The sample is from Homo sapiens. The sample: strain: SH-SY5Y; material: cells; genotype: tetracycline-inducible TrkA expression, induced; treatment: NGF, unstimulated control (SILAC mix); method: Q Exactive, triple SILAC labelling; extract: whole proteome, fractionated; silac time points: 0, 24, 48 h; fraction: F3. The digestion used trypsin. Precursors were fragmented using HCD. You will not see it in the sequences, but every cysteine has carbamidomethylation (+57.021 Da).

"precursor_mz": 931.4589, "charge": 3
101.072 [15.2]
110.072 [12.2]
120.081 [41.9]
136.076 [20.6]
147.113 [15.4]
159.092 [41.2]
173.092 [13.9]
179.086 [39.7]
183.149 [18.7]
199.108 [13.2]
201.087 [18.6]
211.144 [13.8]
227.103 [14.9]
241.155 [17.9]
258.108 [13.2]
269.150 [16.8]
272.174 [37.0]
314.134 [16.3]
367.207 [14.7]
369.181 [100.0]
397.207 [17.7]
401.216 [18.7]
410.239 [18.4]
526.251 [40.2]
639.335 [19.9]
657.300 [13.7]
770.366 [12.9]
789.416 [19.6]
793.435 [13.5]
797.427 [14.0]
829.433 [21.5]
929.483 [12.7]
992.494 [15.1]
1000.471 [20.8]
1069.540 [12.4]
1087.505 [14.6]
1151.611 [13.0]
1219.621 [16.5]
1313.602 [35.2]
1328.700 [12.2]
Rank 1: WIPLSSDAQAPLAQPESPTASAGDEPR isolated at M+1 60%; other 40%
Interpreted peaks:
| m/z | ion |
|---|---|
| 101.07 | imm Q |
| 159.09 | imm W |
| 272.17 | y2+ |
| 314.13 | int. PES |
| 401.22 | y3+ |
| 410.24 | int. QAPL |
| 657.30 | y13++ |
| 1000.47 | y10+ |
| 1069.54 | b10+ |
| 1087.51 | y11+ |
| 1313.60 | y13+ |